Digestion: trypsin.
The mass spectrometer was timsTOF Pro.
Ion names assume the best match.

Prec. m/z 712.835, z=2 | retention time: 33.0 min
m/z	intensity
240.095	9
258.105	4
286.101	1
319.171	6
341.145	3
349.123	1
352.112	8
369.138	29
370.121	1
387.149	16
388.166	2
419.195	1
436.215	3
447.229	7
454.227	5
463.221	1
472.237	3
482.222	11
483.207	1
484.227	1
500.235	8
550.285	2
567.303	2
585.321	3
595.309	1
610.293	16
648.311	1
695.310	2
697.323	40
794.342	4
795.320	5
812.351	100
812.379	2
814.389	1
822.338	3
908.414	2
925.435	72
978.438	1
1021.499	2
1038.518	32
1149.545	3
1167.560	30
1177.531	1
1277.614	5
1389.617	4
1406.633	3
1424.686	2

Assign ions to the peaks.
240.095 b2-H2O, 258.105 b2, 319.171 y3, 369.138 b3-H2O, 370.121 b3-NH3, 387.149 b3, 447.229 y4, 463.221 y8++, 472.237 a4, 482.222 b4-H2O, 483.207 b4-NH3, 500.235 b4, 595.309 b5-H2O, 610.293 y5, 648.311 y11++, 697.323 y6, 794.342 y7-H2O, 795.320 y7-NH3, 812.351 y7, 908.414 y8-NH3, 925.435 y8, 978.438 b8, 1021.499 y9-NH3, 1038.518 y9, 1149.545 y10-H2O, 1167.560 y10, 1277.614 y11-H2O

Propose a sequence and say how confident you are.
1. EQELIDSYQGSR, almost certain, 99%

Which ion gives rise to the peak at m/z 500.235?
m/z 500.235, ion b4, the first 4 residues (EQEL), charge 1+.

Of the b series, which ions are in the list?
b2, b3, b4 and b8.